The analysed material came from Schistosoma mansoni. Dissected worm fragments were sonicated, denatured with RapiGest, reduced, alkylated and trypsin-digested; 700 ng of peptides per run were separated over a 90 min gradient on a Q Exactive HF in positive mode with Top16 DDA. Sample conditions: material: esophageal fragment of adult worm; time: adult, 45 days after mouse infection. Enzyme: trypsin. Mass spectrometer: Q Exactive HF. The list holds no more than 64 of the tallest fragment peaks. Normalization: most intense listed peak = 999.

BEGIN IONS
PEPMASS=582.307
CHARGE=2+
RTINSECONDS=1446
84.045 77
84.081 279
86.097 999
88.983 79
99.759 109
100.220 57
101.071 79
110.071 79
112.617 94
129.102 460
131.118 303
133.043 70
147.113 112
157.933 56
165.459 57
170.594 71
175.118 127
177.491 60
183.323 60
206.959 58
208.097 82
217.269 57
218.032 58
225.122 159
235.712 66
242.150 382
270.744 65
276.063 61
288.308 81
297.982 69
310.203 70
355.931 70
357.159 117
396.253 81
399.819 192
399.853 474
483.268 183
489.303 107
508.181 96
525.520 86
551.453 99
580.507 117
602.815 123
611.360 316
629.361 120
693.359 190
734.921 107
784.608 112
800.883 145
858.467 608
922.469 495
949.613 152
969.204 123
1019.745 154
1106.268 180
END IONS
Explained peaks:
ion	m/z
imm. Q-NH3	84.05
imm. K-NH3	84.08
imm. L/I	86.10
imm. Q	101.07
y1-H2O	129.10
y1	147.11
b2-NH3	225.12
b2	242.15
y5	489.30
y7-CH4SO	629.36
y7	693.36
y9-CH4SO	858.47
y9	922.47
ID: LQTQGM[+15.9949]GTALK (confidence 90%)
Mods: oxidation on M6
Backbone bonds with an ion: 4 of 10
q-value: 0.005
From protein: Putative endoplasmic reticulum oxidoreductin 1 (ERO1) (A0A3Q0KKU1)
Protein's organism: Schistosoma mansoni